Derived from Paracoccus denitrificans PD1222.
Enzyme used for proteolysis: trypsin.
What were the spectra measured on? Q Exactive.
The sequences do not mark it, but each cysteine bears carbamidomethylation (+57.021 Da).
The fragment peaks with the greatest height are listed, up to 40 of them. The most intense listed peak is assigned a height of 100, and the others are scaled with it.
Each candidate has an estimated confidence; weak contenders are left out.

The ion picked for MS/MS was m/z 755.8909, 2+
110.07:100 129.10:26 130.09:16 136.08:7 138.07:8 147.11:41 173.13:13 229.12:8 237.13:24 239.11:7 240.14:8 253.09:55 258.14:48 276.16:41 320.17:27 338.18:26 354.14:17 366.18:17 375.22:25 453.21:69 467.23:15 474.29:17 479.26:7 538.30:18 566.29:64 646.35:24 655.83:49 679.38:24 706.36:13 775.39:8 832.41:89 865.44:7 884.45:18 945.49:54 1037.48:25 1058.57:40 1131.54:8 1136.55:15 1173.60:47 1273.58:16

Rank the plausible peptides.
VTHDLIGEGDVVEK
Assignment confidence: 99%
Also possible: none

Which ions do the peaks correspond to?
110.07 (immonium H); 129.10 (y1-H2O); 130.09 (y1-NH3); 147.11 (y1); 173.13 (a2); 229.12 (internal DL); 239.11 (internal TH); 253.09 (internal HD); 258.14 (y2-H2O); 276.16 (y2); 320.17 (b3-H2O); 338.18 (b3); 354.14 (internal THD); 366.18 (internal HDL); 375.22 (y3); 453.21 (b4); 467.23 (internal THDL); 474.29 (y4); 479.26 (internal HDLI); 538.30 (a5); 566.29 (b5); 646.35 (y6); 655.83 (y12^2); 679.38 (b6); 706.36 (y13^2); 775.39 (y7); 832.41 (y8); 865.44 (b8); 945.49 (y9); 1058.57 (y10); 1136.55 (b11); 1173.60 (y11)

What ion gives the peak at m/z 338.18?
The peak at m/z 338.18 is b3: the first 3 residues (VTH), charge 1+.

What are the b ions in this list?
b3, b4, b5, b6, b8 and b11.

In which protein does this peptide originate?
Carbohydrate ABC transporter substrate-binding protein, CUT1 family (Pden_4387, A1BAA7), residues 95 to 108.